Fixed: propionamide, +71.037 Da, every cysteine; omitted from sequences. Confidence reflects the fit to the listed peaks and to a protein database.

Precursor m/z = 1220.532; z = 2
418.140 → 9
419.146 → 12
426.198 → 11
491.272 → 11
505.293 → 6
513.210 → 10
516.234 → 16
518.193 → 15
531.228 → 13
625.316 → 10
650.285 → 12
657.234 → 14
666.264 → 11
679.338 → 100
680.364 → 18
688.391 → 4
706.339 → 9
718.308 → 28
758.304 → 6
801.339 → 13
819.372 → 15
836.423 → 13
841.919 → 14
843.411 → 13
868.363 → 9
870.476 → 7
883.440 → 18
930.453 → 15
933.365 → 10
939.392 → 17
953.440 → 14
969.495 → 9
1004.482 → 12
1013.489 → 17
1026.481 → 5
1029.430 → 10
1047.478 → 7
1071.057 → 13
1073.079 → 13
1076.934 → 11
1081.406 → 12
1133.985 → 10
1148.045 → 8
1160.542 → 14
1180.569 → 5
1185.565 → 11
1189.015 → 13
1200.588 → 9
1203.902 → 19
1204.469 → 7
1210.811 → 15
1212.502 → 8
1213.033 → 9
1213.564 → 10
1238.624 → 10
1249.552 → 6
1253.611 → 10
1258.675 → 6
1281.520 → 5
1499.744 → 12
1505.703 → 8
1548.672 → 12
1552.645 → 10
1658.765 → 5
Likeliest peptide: NECLWTDM[Oxidation]LSNFGYPGYQSK (90%)
PTMs: oxidation on M8
Share of listed intensity explained: 21%
Bond coverage: 5 of 19
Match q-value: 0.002
Order not shown by the fragments: N1-C3, W5-D7, M8-S10, N11-Y14, P15-K20
Annotation: b3 = 418.140, b4-18 = 513.210, b4 = 531.228, y6 = 679.338, b6-17 = 801.339, b7 = 933.365, y10 = 1160.542

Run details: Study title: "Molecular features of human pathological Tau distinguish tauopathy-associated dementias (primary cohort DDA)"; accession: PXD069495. Sample origin: Homo sapiens. Sample conditions: material: cerebral cortex; clinical group: Alzheimer disease; extract: sarkosyl-insoluble fraction. The protein sample was treated with trypsin for digestion. Instrument used: timsTOF Pro.